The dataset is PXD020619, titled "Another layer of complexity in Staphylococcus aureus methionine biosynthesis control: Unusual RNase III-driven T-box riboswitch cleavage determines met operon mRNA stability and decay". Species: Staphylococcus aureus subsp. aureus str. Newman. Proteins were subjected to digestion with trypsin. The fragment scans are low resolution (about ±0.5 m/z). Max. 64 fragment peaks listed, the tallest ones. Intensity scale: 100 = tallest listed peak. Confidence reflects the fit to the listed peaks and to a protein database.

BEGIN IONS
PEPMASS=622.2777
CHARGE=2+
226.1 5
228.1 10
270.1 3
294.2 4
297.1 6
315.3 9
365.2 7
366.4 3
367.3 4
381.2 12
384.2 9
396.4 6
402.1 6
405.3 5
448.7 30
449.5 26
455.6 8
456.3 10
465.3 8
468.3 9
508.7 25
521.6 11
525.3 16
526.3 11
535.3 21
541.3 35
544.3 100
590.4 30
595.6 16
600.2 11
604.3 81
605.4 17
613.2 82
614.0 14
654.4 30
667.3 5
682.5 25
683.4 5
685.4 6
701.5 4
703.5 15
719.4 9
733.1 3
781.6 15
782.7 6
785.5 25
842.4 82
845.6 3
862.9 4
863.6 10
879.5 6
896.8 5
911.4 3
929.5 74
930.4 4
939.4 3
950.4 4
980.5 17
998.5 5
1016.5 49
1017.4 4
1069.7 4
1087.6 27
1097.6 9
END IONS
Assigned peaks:
  294.2 y2 +M[Oxidation]K
  381.2 y3 +S
  541.3 y4 +C[Carbamidomethyl]
  654.4 y5 +I
  785.5 y6 +M
  842.4 y7 +G
  929.5 y8 +S
  465.3 y8++
  1016.5 y9 +S
  508.7 y9++
  1087.6 y10 +A
  544.3 y10++
  228.1 b3 +GVA
  315.3 b4 +S
  402.1 b5 +S
  590.4 b7 +GM
  703.5 b8 +I
  863.6 b9 +C[Carbamidomethyl]
  950.4 b10 +S
  1097.6 b11 +M[Oxidation]
  911.4 y8-H2O
  456.3 y8-H2O++
  998.5 y9-H2O
  535.3 y10-H2O++
  297.1 b4-H2O
  685.4 b8-H2O
  845.6 b9-H2O
  384.2 b5-H2O or y6-H2O++
  613.2 parent-H2O++
  930.4 y8 M+1
  1017.4 y9 M+1
Peptide: GVASSGMIC[Carbamidomethyl]SM[Oxidation]K
Confidence: confident
Other candidates: nothing close
PTMs: carbamidomethylation on C9 and oxidation on M11
Molecular formula: C48H86N14O18S3
Calculated monoisotopic mass: 1242.5407 Da
Precursor error: +0.1 ppm
Intensity explained: 65%
Backbone bonds with an ion: 10 of 11
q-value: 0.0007
Neutral mass: 1242.541 Da